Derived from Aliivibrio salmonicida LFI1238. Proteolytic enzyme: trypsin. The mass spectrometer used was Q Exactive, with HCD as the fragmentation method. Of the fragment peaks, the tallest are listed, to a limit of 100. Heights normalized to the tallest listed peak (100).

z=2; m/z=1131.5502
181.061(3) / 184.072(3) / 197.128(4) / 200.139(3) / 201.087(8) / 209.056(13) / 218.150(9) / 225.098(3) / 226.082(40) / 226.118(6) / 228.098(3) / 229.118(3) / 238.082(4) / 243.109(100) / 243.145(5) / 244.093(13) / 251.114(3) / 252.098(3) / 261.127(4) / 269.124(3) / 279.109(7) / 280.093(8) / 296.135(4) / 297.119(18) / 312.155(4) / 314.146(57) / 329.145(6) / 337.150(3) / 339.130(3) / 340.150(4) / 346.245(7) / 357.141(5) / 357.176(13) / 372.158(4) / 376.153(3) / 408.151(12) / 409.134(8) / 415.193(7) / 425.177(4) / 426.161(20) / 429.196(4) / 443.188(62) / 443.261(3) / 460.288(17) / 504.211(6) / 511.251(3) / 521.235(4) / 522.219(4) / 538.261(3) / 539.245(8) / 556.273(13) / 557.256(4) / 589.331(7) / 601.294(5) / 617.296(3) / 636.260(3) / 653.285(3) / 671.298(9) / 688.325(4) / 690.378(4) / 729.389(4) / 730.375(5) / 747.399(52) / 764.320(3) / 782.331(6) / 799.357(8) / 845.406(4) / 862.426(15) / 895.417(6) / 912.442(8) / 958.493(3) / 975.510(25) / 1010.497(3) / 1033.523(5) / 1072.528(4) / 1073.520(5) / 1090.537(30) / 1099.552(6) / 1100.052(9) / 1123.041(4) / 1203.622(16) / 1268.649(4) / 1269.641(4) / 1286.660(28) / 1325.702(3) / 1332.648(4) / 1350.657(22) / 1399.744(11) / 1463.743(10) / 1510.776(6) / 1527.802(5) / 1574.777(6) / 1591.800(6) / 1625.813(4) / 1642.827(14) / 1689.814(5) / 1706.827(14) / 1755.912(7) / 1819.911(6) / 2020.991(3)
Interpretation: NQAEIDQIM[+15.9949]IDLDGTENKAK
ID confidence: 99%
PTMs: oxidation on M9; Theoretical neutral mass: 2261.0845 Da; Bond coverage: 17 of 19; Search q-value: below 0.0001; Source protein: Enolase (eno, B6EKL8); Protein's organism: Aliivibrio salmonicida; Neutral mass: 2261.086 Da; Residues the ladder does not order: N1-Q2, A19-K20
Ions assigned: 200.139 -> y2-H2O, 201.087 -> internal AE, 218.150 -> y2, 225.098 -> b2-H2O, 226.082 -> b2-NH3, 229.118 -> internal ID, 243.109 -> b2, 243.145 -> internal NK, 244.093 -> internal DQ, 261.127 -> internal IM[+15.9949], 296.135 -> b3-H2O, 297.119 -> b3-NH3, 314.146 -> b3, 329.145 -> internal QAE, 346.245 -> y3, 357.176 -> internal IDQ, 376.153 -> internal M[+15.9949]ID, 415.193 -> a4, 425.177 -> b4-H2O, 426.161 -> b4-NH3, 429.196 -> internal AEID, 443.188 -> b4, 443.261 -> y4-NH3, 460.288 -> y4, 504.211 -> internal DQIM[+15.9949], 538.261 -> b5-H2O, 539.245 -> b5-NH3, 556.273 -> b5, 589.331 -> y5, 653.285 -> b6-H2O, 671.298 -> b6, 690.378 -> y6, 729.389 -> y7-H2O, 730.375 -> y7-NH3, 747.399 -> y7, 782.331 -> b7-NH3, 799.357 -> b7, 845.406 -> y8-NH3, 862.426 -> y8, 895.417 -> b8-NH3, 912.442 -> b8, 975.510 -> y9, 1010.497 -> y18^2, 1072.528 -> y10-H2O, 1073.520 -> y10-NH3, 1090.537 -> y10, 1099.552 -> parent-CH4SO^2, 1100.052 -> parent-CH4SO^2 M+1, 1123.041 -> parent-NH3^2, 1203.622 -> y11, 1286.660 -> y12-CH4SO, 1332.648 -> y12-H2O, 1350.657 -> y12, 1399.744 -> y13-CH4SO, 1463.743 -> y13, 1527.802 -> y14-CH4SO, 1574.777 -> y14-NH3, 1591.800 -> y14, 1642.827 -> y15-CH4SO, 1706.827 -> y15, 1755.912 -> y16-CH4SO, 1819.911 -> y16